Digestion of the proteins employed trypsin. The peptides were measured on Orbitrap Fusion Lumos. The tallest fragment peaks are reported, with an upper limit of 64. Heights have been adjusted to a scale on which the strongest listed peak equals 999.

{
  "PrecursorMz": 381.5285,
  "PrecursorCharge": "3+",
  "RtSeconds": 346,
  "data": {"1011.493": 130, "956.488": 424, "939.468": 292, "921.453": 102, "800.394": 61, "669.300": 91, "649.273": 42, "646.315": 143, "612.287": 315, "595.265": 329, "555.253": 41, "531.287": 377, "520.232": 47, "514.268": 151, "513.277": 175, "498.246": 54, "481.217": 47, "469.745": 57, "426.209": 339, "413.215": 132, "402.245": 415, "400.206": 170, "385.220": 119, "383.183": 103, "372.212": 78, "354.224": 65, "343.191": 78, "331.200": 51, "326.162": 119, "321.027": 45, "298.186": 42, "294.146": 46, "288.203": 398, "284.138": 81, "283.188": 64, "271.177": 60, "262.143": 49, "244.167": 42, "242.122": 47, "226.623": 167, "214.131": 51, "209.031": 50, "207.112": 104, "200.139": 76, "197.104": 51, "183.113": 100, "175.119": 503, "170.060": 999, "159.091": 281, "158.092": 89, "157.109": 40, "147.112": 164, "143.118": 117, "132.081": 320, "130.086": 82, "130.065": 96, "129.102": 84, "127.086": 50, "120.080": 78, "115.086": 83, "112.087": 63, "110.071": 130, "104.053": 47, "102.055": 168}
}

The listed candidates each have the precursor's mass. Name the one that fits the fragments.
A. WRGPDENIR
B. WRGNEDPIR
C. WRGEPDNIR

A, WRGPDENIR. How many b and y ions does each candidate match? 10 for A, 6 for B and 7 for C.

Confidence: 99%
Ion assignments: 102.055 -> immonium E, 112.087 -> immonium R-NH3, 157.109 -> y1-H2O, 158.092 -> y1-NH3, 159.091 -> immonium W, 175.119 -> y1, 214.131 -> internal-RG, 271.177 -> y2-NH3, 288.203 -> y2, 326.162 -> b2-NH3, 343.191 -> b2, 372.212 -> a3, 383.183 -> b3-NH3, 385.220 -> y3-NH3, 400.206 -> b3, 402.245 -> y3, 426.209 -> internal-RGPD, 469.745 -> y8-H2O^2, 513.277 -> y4-H2O, 531.287 -> y4, 595.265 -> b5-NH3, 612.287 -> b5, 646.315 -> y5, 800.394 -> y7, 939.468 -> y8-NH3, 956.488 -> y8